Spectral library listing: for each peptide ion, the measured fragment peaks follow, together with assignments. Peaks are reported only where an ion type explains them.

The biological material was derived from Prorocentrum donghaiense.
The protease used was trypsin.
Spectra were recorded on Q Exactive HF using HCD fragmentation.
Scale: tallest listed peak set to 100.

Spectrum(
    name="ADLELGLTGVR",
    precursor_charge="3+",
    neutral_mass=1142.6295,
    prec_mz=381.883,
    moz=np.array([102.06, 143.12, 158.09, 159.08, 171.11, 175.12, 187.07, 197.13, 201.12, 215.14, 225.12, 229.12, 243.13, 274.19, 300.15, 314.18, 331.21, 358.16, 429.20, 432.26, 545.34, 584.35, 602.36, 697.43, 715.44]),
    height=np.array([15, 19, 15, 30, 10, 56, 22, 15, 43, 37, 5, 22, 32, 18, 16, 8, 69, 10, 5, 100, 12, 30, 24, 16, 11]),
    ion=["imm(E)", "int LG-28", "y1-17", "a2", "int LG", "y1", "b2", "int LT-18", "int DL-28", "int LT", "int LE-18", "int DL", "int LE", "y2", "b3", "y3-17", "y3", "int DLE", "b4", "y4", "y5", "y6-18", "y6", "y7-18", "y7"]
)
How sure: firm, 99%

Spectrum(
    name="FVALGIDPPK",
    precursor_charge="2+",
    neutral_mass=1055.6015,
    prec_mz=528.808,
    moz=np.array([120.08, 129.10, 147.11, 219.15, 244.16, 247.14, 318.18, 341.22, 626.35, 739.44, 810.47]),
    height=np.array([100, 3, 3, 60, 19, 26, 9, 77, 10, 3, 13]),
    ion=["imm(F)", "y1-18", "y1", "a2", "y2", "b2", "b3", "y3", "y6", "y7", "y8"]
)
How sure: firm, 99%